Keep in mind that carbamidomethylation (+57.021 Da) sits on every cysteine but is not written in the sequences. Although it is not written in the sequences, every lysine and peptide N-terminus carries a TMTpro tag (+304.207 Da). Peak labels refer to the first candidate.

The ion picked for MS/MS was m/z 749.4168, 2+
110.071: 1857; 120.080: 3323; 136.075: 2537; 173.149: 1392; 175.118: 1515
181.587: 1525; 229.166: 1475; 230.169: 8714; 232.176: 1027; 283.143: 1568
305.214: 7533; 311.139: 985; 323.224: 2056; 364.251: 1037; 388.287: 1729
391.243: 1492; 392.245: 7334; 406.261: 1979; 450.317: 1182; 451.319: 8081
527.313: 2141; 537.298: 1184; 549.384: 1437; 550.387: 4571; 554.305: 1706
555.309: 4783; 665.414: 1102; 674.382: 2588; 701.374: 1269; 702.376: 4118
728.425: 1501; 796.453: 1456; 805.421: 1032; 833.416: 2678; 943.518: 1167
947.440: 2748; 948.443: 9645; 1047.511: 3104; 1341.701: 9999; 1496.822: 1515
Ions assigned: y1+ 451.319; y2+ 550.387; y3+ 665.414; y4+ 796.453; y5+ 943.518; b1+ 392.245; b2+ 555.309; b3+ 702.376; b4+ 833.416; b5+ 948.443; b6+ 1047.511; b2-H2O+ 537.298; a1+ 364.251; a2+ 527.313; a3+ 674.382; a4+ 805.421; int. YF-CO 283.143; int. YF 311.139; immonium F 120.080; immonium Y 136.075; intact tag 305.214
ID: SYFMDVK
Est. probability: 0.99
Modifications: only the fixed ones
Formula: C57[13C]14H110N10[15N]4O18S
Precursor mass error: -0.3 ppm
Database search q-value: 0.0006
Measured neutral mass: 1496.819 Da

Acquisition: Species of origin: Mus musculus. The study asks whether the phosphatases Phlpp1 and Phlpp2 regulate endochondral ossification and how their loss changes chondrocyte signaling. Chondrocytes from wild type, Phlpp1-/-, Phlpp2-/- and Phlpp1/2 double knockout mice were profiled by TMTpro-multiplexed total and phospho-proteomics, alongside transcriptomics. Recorded for this sample: material: chondrocytes; extract: total protein (unenriched); fraction: 12. Digest: trypsin. Instrument for these spectra: Orbitrap Fusion Lumos.